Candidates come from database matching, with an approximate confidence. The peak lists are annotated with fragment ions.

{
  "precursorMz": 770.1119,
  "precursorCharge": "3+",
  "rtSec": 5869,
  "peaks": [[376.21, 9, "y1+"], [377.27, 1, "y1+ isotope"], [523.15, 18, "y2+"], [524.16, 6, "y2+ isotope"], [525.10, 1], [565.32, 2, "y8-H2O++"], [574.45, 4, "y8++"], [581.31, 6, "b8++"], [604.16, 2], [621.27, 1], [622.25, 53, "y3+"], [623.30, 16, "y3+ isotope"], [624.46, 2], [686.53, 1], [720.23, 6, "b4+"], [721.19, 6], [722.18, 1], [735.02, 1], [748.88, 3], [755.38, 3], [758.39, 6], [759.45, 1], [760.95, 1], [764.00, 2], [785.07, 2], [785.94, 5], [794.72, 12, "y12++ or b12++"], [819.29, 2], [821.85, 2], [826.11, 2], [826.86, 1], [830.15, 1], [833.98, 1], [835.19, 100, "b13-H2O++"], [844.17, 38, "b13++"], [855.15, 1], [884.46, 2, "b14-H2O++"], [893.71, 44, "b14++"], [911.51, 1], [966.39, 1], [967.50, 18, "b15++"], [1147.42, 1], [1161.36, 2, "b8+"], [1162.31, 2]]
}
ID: (tmt)-LTYIPENTPIDTVVFK(tmt)
ID confidence: very likely
PTMs: a TMT 6/10/11-plex tag on the N-terminus and a TMT 6/10/11-plex tag on K16
Theoretical neutral mass: 2307.3132 Da
Explained intensity: 86%
Bond coverage: 5 of 15
Source protein: Protocadherin Fat 4 (Fat4, Q2PZL6)
Position in protein: 2056-2071
Protein's organism: Mus musculus
Neutral mass: 2307.314 Da
Residues whose order the peaks leave open: L1-I4, P5-T8, P9-V13

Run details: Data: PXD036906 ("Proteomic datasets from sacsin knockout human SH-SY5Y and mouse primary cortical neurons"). The analysed material came from Mus musculus. Enzyme: trypsin. These are CID spectra. Fragments were measured at unit resolution, so match them within 0.5 m/z.